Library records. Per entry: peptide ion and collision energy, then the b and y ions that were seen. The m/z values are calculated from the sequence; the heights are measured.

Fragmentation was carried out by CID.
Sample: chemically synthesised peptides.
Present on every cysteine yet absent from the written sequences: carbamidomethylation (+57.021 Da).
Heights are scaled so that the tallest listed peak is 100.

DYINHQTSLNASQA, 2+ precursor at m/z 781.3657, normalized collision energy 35
279.098 3 b2
305.146 18 y3
376.183 11 y4
392.182 4 b3
490.226 34 y5
506.225 3 b4
528.757 3 y10^2
536.757 8 b9^2
585.779 8 y11^2
593.778 8 b10^2
603.310 12 y6
629.297 59 b11^2
642.321 23 y12^2
643.283 19 b5
672.813 30 b12^2
690.342 29 y7
723.852 12 y13^2
736.842 100 b13^2
771.342 14 b6
791.389 5 y8
872.390 38 b7
919.448 7 y9
959.422 23 b8
1056.507 10 y10
1072.506 89 b9
1170.550 11 y11
1186.549 53 b10
1257.586 66 b11
1344.618 47 b12

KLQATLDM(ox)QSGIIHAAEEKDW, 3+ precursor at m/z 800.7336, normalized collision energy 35
320.124 26 y2
370.245 6 b3
441.282 13 b4
448.219 16 y3
493.222 35 y8^2
542.330 10 b5
549.764 19 y9^2
566.787 10 b10^2
577.262 35 y4
595.298 3 b11^2
606.306 6 y10^2
634.817 13 y11^2
651.840 6 b12^2
655.414 19 b6
678.333 13 y12^2
706.304 19 y5
708.382 10 b13^2
742.362 10 y13^2
770.441 58 b7
777.341 100 y6
812.430 29 b15^2
815.880 19 y14^2
848.378 87 y7
873.394 23 y15^2
912.470 84 b17^2
917.476 10 b8
929.936 23 y16^2
976.991 81 b18^2
980.459 32 y17^2
985.437 58 y8
1015.978 61 y18^2
1041.038 94 b19^2
1045.535 10 b9
1080.007 42 y19^2
1098.521 52 y9
1132.567 6 b10
1136.549 77 y20^2
1189.588 13 b11
1268.627 10 y11
1302.672 13 b12
1355.659 10 y12
1415.756 19 b13

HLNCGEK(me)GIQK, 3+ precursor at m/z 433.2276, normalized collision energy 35
147.113 6 y1
223.142 8 y4^2
251.150 12 b2
263.116 2 b4^2
275.171 2 y2
294.197 5 y5^2
356.148 4 b6^2
365.193 1 b3
387.229 9 y7^2
388.255 3 y3
427.203 100 b7^2
445.277 3 y4
455.714 7 b8^2
467.245 5 y8^2
512.256 20 b9^2
524.266 32 y9^2
525.224 5 b4
576.285 31 b10^2
580.808 27 y10^2
582.245 3 b5
587.388 3 y5
711.288 5 b6
773.452 2 y7

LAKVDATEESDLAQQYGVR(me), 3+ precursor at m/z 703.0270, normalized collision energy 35
288.203 12 y2
299.682 1 b6^2
313.223 3 b3
318.677 3 y5^2
345.224 46 y3
382.706 12 y6^2
412.292 3 b4
414.727 4 b8^2
418.225 14 y7^2
474.767 14 y8^2
479.248 4 b9^2
508.288 86 y4
522.764 4 b10^2
527.319 5 b5
532.280 4 y9^2
575.796 8 y10^2
580.278 26 b11^2
598.356 11 b6
636.346 89 y5
640.318 11 y11^2
672.338 100 b13^2
736.367 35 b14^2
755.363 5 y13^2
764.405 88 y6
790.881 10 y14^2
800.397 33 b15^2
828.446 9 b8
835.442 72 y7
848.395 3 y15^2
881.928 62 b16^2
897.929 4 y16^2
910.439 25 b17^2
948.526 10 y8
957.489 10 b9
959.973 78 b18^2
961.976 4 y17^2
997.495 2 y18^2
1044.521 4 b10
1063.553 6 y9
1150.585 2 y10
1159.548 15 b11
1272.632 10 b12
1279.628 1 y11
1343.669 13 b13
1471.728 4 b14

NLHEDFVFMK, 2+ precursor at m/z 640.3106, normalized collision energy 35
278.153 2 y2
365.193 5 b3
425.222 7 y3
494.236 4 b4
501.738 1 b8^2
524.290 2 y4
526.747 100 y8^2
583.289 5 y9^2
609.263 5 b5
671.359 6 y5
756.331 3 b6
786.385 8 y6
855.400 6 b7
915.428 20 y7
1002.468 6 b8
1052.487 19 y8
1133.508 5 b9